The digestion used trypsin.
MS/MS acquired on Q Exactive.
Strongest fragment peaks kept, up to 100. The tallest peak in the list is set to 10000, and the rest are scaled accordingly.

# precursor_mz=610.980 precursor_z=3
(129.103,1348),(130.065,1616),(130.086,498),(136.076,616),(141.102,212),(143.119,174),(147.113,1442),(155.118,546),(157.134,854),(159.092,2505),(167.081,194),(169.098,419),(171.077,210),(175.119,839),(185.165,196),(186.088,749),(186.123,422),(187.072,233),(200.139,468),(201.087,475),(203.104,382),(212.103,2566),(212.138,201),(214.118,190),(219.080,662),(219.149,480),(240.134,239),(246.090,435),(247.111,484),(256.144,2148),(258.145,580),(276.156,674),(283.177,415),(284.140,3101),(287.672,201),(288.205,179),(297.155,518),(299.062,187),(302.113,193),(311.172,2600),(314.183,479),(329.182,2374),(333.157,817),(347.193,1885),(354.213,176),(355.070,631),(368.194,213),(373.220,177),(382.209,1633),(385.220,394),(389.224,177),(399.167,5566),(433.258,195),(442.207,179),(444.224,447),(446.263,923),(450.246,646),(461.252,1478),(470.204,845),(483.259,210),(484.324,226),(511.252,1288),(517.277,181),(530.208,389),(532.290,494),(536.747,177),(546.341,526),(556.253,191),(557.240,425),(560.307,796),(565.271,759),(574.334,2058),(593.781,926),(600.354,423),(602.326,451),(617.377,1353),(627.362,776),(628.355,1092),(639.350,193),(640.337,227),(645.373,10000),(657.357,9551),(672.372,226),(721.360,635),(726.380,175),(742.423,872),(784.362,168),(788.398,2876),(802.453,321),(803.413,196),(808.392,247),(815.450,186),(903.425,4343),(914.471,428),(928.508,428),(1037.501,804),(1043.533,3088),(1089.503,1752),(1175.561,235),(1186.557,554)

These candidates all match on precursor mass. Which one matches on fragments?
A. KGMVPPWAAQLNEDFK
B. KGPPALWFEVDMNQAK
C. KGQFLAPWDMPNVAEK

C = KGQFLAPWDMPNVAEK. Matched b and y ions per candidate: 2 for A, 3 for B and 21 for C.

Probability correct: 0.99
Identified fragments:
ion	m/z
y(1)+	147.113
y(2)+	276.156
y(3)+	347.193
y(4)+	446.263
y(5)+	560.307
y(6)+	657.357
y(6)++	329.182
y(7)+	788.398
y(8)+	903.425
y(9)+	1089.503
y(10)+	1186.557
y(10)++	593.781
b(2)+	186.123
b(3)+	314.183
b(4)+	461.252
b(5)+	574.334
b(5)++	287.672
b(6)+	645.373
b(7)+	742.423
b(8)+	928.508
b(9)+	1043.533
y(1)-H2O+	129.103
y(1)-NH3+	130.086
y(2)-H2O+	258.145
y(6)-H2O+	639.350
y(6)-NH3+	640.337
y(9)-NH3++	536.747
b(2)-NH3+	169.098
b(3)-NH3+	297.155
b(4)-NH3+	444.224
b(6)-H2O+	627.362
a(4)+	433.258
a(5)+	546.341
a(6)+	617.377
GQ internal	186.088
AE internal	201.087
PN internal	212.103
NV internal	214.118
PW-CO internal	256.144
PW internal	284.140
WD internal	302.113
PNV internal	311.172
GQF internal	333.157
PNVA internal	382.209
PWD internal	399.167
APWD internal	470.204
PNVAE internal	511.252
PWDM internal	530.208
imm(W)	159.092